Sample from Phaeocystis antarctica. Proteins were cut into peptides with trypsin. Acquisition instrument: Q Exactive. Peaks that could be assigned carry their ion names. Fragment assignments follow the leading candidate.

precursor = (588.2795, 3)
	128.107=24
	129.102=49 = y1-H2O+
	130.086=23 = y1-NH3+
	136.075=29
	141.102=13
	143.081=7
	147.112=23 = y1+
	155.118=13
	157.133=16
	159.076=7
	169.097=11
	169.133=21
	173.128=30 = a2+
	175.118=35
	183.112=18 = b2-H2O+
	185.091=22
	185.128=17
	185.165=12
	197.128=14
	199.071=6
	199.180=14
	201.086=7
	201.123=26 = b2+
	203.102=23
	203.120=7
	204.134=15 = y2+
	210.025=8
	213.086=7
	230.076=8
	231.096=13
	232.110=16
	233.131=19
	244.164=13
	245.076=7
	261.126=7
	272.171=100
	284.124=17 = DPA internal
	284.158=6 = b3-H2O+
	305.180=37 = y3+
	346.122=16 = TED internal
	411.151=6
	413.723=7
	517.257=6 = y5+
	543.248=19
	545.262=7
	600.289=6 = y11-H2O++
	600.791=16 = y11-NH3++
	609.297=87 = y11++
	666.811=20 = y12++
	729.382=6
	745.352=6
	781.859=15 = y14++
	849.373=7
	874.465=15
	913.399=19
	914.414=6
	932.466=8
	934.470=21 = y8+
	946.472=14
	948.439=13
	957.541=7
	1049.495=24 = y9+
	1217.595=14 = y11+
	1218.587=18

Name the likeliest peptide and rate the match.
1. VTTEDPADNFRPDTGK [99%]

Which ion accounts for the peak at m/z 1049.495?
The peak at m/z 1049.495 belongs to y9+, i.e. the last 9 residues (DNFRPDTGK), charge 1+.